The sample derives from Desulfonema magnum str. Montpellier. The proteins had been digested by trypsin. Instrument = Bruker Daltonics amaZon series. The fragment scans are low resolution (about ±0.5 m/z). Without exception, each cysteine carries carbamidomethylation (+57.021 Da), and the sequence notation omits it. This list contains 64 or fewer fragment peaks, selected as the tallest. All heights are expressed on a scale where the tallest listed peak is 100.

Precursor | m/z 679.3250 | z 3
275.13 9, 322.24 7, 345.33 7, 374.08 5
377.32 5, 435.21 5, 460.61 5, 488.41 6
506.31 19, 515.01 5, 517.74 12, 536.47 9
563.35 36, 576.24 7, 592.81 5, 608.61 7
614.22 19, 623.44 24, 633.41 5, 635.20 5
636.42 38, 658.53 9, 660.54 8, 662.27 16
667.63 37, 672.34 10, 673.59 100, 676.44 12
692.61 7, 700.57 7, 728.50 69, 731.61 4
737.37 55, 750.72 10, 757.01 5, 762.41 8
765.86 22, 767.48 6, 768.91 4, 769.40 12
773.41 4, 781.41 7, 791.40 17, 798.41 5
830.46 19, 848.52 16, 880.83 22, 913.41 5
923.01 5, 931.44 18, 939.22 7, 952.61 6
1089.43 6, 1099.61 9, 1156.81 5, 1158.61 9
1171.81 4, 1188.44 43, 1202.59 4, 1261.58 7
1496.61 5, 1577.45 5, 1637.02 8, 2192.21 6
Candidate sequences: {"SAGGQVTDKTGDAGDLGETTR": "very strong"}
Calculated monoisotopic mass: 2034.9454 Da; Precursor error: +3.8 ppm; Share of listed intensity explained: 62%; Backbone bonds with an ion: 10 of 20; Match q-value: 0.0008; Protein: Electron transfer flavoprotein (dnm_006980, A0A975BGC6); Position in protein: 162-182
Fragment annotation:
377.32 → y(3)+
506.31 → y(4)+
563.35 → y(5)+
676.44 → y(6)+
791.40 → y(7)+
848.52 → y(8)+
517.74 → y(10)++
768.91 → y(15)++
1188.44 → b(13)+
623.44 → b(14)++
737.37 → b(16)++
765.86 → b(17)++
880.83 → b(19)++
931.44 → b(20)++
488.41 → y(4)-H2O+
658.53 → y(6)-H2O+
773.41 → y(7)-H2O+
1099.61 → b(12)-H2O+
614.22 → b(14)-H2O++
728.50 → b(16)-H2O++
757.01 → b(17)-H2O++
830.46 → b(18)++ or y(8)-H2O+
673.59 → p-H2O+++